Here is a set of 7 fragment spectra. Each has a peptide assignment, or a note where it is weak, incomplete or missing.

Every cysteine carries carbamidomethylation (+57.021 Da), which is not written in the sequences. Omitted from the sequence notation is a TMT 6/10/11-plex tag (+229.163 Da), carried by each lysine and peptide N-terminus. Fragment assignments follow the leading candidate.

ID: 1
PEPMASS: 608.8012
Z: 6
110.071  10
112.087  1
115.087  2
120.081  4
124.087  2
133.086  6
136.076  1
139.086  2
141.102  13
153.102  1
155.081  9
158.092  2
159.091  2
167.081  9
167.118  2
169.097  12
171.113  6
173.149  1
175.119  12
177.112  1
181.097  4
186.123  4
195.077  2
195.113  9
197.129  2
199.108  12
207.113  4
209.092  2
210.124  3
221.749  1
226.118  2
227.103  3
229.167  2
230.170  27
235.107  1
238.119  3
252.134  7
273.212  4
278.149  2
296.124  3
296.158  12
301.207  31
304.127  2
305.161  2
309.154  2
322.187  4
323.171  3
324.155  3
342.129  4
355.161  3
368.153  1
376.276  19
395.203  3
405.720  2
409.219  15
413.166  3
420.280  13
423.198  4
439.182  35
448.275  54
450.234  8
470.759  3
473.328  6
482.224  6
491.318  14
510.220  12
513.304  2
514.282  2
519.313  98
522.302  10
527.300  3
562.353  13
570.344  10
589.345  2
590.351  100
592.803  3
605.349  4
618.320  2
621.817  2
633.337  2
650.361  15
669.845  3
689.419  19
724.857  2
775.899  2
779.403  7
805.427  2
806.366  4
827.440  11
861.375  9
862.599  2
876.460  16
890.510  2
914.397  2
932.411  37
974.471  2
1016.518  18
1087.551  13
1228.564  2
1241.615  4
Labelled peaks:
175.119 → y1 +R
322.187 → y2 +F
409.219 → y3 +S
522.302 → y4 +L
650.361 → y5 +Q
779.403 → y6 +E
876.460 → y7 +P
301.207 → b1 +A
448.275 → b2 +F
519.313 → b3 +A
590.351 → b4 +A
689.419 → b5 +V
158.092 → y1-NH3
305.161 → y2-NH3
633.337 → y5-NH3
1016.518 → y9-H3PO4
1087.551 → y10-H3PO4
592.803 → y11-H3PO4++
669.845 → y13-H3PO4++
273.212 → a1
420.280 → a2
491.318 → a3
562.353 → a4
141.102 → int AP-CO
155.081 → int PG
167.118 → int PP-CO
169.097 → int AP
171.113 → int AV
181.097 → int PT-H2O
195.113 → int PP
197.129 → int VP
199.108 → int PT
207.113 → int SF-CO
209.092 → int PE-H2O
226.118 → int QP
227.103 → int PE
235.107 → int SF
252.134 → int PGP
278.149 → int PPT-H2O
296.158 → int PPT
323.171 → int QPP
324.155 → int PPE
342.129 → int PED
355.161 → int PEQ
413.166 → int PEDA
423.198 → int PTSH
439.182 → int PPED
450.234 → int PPTPG
510.220 → int PPEDA
110.071 → immonium H
112.087 → immonium R-NH3
120.081 → immonium F
230.170 → tag ion
ID: AFAAVPTSHPPEDAPAQPPTPGPAAS[+79.9663]PEQLSFR
Probability: 0.99
Other possibilities: nothing close
Modifications: phosphorylation on S26
Precursor mass error: -0.7 ppm
Share of listed intensity explained: 77%
Backbone bonds with an ion: 12 of 32
Observed mass: 3646.764 Da

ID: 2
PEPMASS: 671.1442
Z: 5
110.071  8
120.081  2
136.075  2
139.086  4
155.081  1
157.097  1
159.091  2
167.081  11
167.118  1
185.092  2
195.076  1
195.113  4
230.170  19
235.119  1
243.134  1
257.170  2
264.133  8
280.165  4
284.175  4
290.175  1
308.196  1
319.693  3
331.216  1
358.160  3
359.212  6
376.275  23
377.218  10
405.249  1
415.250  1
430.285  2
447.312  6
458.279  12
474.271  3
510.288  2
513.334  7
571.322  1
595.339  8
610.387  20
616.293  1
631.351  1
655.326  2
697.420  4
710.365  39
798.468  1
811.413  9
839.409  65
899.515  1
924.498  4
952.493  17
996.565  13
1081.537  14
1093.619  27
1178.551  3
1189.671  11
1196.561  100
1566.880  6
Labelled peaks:
376.275 → y1 +K
513.334 → y2 +H
257.170 → y2++
610.387 → y3 +P
697.420 → y4 +S
798.468 → y5 +T
899.515 → y6 +T
996.565 → y7 +P
1093.619 → y8 +P
359.212 → b1 +E
458.279 → b2 +V
595.339 → b3 +H
710.365 → b4 +D
839.409 → b5 +E
952.493 → b6 +L
1081.537 → b7 +E
1196.561 → b8 +D
655.326 → b9++ +L
1566.880 → y13-H3PO4
331.216 → a1
430.285 → a2
811.413 → a5
924.498 → a6
157.097 → int PS-CO
167.081 → int PS-H2O
167.118 → int PP-CO
185.092 → int PS
195.113 → int PP
235.119 → int PH
243.134 → int EL
308.196 → int PPL
358.160 → int DEL
405.249 → int PPPL
110.071 → immonium H
230.170 → tag ion
ID: EVHDELEDLPSPPPPLS[+79.9663]PPPTTSPHK
Probability: 0.85
Other possibilities: EVHDELEDLPS[+79.9663]PPPPLSPPPTTSPHK - 0.10
These differ only in where the modification sits.
Modifications: phosphorylation on S17
Precursor mass error: +0.1 ppm
Share of listed intensity explained: 86%
Backbone bonds with an ion: 17 of 25
Observed mass: 3350.685 Da

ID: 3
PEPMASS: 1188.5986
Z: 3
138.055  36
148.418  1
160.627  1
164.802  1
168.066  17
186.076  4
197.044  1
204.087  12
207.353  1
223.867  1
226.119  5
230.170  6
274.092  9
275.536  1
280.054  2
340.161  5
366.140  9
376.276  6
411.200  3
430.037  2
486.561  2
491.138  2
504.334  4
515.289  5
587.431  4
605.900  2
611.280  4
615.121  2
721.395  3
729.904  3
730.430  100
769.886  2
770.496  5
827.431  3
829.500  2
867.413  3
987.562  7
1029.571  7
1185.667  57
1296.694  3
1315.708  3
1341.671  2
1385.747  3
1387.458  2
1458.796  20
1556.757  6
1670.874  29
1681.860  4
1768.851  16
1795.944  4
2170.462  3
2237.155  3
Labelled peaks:
376.276 → y1 +K
504.334 → y2 +Q
730.430 → y4 +PE
829.500 → y5 +V
987.562 → y7 +GT
1185.667 → y9 +PT
1385.747 → y11 +AE
1795.944 → y15
587.431 → b1 +K
1341.671 → b8
1556.757 → b10 +TN
1768.851 → b12 +PD
1296.694 → y10-H2O
1681.860 → y14-NH3
770.496 → b3-H3PO4
1029.571 → b6-H3PO4
515.289 → b6-H3PO4++
1458.796 → b10-H3PO4
729.904 → b10-H3PO4++
769.886 → b10-H2O++
1670.874 → b12-H3PO4
226.119 → int PQ
340.161 → int PQN
411.200 → int PQNA
611.280 → int PQNAAE
230.170 → tag ion
ID: KNS[+79.9663]SGDLTTNPDPQNAAEPTGTVPEQK
Probability: 0.80
Other possibilities: KNSS[+79.9663]GDLTTNPDPQNAAEPTGTVPEQK - 0.15
These differ only in where the modification sits.
Observed mass: 3562.774 Da

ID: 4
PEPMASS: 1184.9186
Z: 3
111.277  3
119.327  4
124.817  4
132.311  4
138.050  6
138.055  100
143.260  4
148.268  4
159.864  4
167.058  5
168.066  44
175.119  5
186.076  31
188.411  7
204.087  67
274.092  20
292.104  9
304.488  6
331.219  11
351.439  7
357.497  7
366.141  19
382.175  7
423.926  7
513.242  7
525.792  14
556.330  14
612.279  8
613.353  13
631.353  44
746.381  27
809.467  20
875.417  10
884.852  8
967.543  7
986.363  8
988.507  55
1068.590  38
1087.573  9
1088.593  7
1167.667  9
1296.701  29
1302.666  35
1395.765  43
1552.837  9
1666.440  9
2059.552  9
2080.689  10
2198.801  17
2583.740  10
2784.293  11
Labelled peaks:
175.119 → y1 +R
631.353 → y6
746.381 → y7 +D
875.417 → y8 +E
988.507 → y9 +L
1087.573 → y10 +V
1302.666 → y12 +SQ
331.219 → b1 +T
556.330 → b3 +PQ
613.353 → b4 +G
809.467 → b6 +PV
967.543 → b8 +SA
1068.590 → b9 +T
1167.667 → b10 +V
1296.701 → b11 +E
1395.765 → b12 +V
ID: TPQGPVSATVEVSS[+79.9663]PTGFAQSQVLEDVSQAAR
Probability: 0.75
Other possibilities: TPQGPVSATVEVSSPT[+79.9663]GFAQSQVLEDVSQAAR - 0.15; TPQGPVSATVEVS[+79.9663]SPTGFAQSQVLEDVSQAAR - 0.10
These differ only in where the modification sits.
Observed mass: 3551.734 Da

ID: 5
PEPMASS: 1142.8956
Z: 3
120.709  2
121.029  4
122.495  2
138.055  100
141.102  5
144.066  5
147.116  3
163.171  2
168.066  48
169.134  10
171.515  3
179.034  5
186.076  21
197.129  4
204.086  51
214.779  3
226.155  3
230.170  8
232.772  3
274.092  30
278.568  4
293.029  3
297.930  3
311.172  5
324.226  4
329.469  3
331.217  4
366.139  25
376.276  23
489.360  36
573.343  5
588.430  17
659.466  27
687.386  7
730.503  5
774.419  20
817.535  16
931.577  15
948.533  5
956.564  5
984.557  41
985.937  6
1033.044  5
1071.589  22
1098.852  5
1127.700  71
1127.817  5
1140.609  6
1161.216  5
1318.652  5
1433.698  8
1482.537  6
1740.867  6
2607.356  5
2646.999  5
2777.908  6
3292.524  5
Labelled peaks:
376.276 → y1 +K
489.360 → y2 +L
588.430 → y3 +V
659.466 → y4 +A
730.503 → y5 +A
817.535 → y6 +S
931.577 → y7 +N
1127.700 → y9 +PV
331.217 → b1 +T
573.343 → b3 +LE
687.386 → b4 +N
774.419 → b5 +S
984.557 → b7 +PI
1071.589 → b8 +S
1318.652 → b10 +SC
1140.609 → b9-H2O
956.564 → a7
169.134 → int PV-CO
197.129 → int PV
311.172 → int PVN
230.170 → tag ion
ID: TLENSPISSCDTS[+79.9663]DTEGPVPVNSAAVLK
Probability: 0.45
Other possibilities: TLENSPISSCDTSDT[+79.9663]EGPVPVNSAAVLK - 0.25; TLENSPISSCDT[+79.9663]SDTEGPVPVNSAAVLK - 0.25
These differ only in where the modification sits.
Observed mass: 3425.665 Da

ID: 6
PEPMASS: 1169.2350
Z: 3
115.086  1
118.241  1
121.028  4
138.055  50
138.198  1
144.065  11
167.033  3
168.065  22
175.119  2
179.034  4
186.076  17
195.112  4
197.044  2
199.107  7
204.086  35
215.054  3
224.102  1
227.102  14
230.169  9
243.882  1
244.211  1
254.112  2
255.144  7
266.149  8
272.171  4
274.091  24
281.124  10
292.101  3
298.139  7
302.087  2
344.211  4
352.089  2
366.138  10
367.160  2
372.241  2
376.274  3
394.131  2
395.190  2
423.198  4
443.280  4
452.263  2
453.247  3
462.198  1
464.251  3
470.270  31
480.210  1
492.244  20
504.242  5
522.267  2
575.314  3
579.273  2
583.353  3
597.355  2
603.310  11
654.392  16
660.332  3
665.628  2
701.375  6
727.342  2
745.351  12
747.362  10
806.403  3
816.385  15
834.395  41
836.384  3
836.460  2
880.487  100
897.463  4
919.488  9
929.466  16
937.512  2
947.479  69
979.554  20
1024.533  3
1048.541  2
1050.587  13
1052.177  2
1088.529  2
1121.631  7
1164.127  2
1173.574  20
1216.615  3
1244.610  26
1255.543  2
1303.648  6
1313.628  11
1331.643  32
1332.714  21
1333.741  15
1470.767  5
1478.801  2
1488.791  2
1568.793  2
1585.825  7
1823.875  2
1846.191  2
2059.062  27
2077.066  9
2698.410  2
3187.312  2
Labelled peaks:
175.119 → y1 +R
272.171 → y2 +P
470.270 → y4 +PT
583.353 → y5 +I
654.392 → y6 +A
880.487 → y8 +PE
979.554 → y9 +V
1050.587 → y10 +A
1121.631 → y11 +A
1332.714 → y13 +PN
344.211 → b1 +N
504.242 → b2 +C
603.310 → b3 +V
660.332 → b4 +G
747.362 → b5 +S
834.395 → b6 +S
947.479 → b7 +L
1173.574 → b9 +PE
1244.610 → b10 +A
1331.643 → b11 +S
255.144 → y2-NH3
452.263 → y4-H2O
453.247 → y4-NH3
701.375 → y14-H3PO4++
1585.825 → y16-H3PO4
2077.066 → y21-H3PO4
816.385 → b6-H2O
929.466 → b7-H2O
1313.628 → b11-H2O
575.314 → a3
806.403 → a6
919.488 → a7
1216.615 → a10
1303.648 → a11
195.112 → int PP
199.107 → int PT
227.102 → int PE
266.149 → int PPA
298.139 → int PEA
352.089 → int PSS[+79.9663]
395.190 → int PAPE
492.244 → int PPAPE
579.273 → int PEASPP
230.169 → tag ion
ID: NCVGSSLPEASPPAPEPSS[+79.9663]PNAAVPEAIPTPR
Probability: 0.95
Other possibilities: nothing close
Modifications: phosphorylation on S19
Precursor mass error: +0.9 ppm
Share of listed intensity explained: 65%
Backbone bonds with an ion: 20 of 31
Observed mass: 3504.683 Da

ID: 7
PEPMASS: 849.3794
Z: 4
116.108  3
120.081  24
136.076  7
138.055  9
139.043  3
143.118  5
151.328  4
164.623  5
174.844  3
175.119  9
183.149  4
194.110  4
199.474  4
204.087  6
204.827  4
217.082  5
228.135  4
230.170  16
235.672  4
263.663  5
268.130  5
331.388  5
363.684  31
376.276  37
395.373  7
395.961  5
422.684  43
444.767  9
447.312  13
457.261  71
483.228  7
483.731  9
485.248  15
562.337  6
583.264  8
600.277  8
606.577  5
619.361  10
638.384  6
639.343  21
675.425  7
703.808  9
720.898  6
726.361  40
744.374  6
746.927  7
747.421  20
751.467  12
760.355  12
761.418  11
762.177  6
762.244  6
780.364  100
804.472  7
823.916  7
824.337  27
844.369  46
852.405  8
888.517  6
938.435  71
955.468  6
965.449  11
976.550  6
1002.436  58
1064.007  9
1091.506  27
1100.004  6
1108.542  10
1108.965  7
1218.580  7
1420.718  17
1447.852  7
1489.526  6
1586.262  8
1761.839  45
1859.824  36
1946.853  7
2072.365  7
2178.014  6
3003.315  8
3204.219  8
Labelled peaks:
175.119 → y1 +R
485.248 → y3 +FY
600.277 → y4 +D
844.369 → y6 +PM[+15.9949]
422.684 → y6++
1002.436 → y8 +SA
824.337 → b6
1859.824 → b15
780.364 → y6-CH4SO
938.435 → y8-CH4SO
1108.542 → y10-CH4SO
457.261 → b3-H3PO4
726.361 → b6-H3PO4
823.916 → b14-H3PO4++
1761.839 → b15-H3PO4
1091.506 → b19-H3PO4++
120.081 → immonium F
136.076 → immonium Y
230.170 → tag ion
ID: TGS[+79.9663]PGDAPERPPLCDFSEGLSAPM[+15.9949]DFYR
Probability: 0.85
Other possibilities: nothing close
Modifications: phosphorylation on S3 and oxidation on M24
Precursor mass error: -0.0 ppm
Share of listed intensity explained: 56%
Backbone bonds with an ion: 7 of 27
Observed mass: 3393.488 Da

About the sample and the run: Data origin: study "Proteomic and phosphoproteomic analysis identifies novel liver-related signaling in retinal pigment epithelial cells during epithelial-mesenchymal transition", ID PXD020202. The biological source of the sample is Homo sapiens. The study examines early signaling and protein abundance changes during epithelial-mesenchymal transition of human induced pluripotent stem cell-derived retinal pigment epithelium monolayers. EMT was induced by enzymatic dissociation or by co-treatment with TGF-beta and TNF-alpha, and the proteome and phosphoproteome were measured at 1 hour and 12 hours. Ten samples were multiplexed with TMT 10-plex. Digestion enzyme: trypsin. Source instrument: Q Exactive. Fragment m/z values are singly charged equivalents where a charge could be assigned, and as recorded otherwise.